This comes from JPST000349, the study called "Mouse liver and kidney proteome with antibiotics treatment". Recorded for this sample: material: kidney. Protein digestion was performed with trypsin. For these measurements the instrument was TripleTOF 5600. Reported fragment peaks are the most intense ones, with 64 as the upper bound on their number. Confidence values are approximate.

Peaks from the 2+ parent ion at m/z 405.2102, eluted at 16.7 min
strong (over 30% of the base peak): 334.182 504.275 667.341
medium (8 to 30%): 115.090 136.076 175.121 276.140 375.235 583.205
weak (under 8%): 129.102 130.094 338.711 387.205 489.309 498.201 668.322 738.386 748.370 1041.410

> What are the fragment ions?
175.12 y_1, 375.24 y_3, 504.28 y_4, 667.34 y_5, 738.39 y_6, 136.08 imm. Y

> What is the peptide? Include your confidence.
AAYEVTR
Confidence: 99%
Close rivals: none

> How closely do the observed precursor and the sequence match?
Expected m/z 405.2112; deviation -2.6 ppm.

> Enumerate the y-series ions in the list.
y1, y3, y4, y5 and y6.

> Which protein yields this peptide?
Syntaxin-binding protein 2 (Stxbp2, Q64324), residues 549 to 555.

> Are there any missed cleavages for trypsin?
No, none.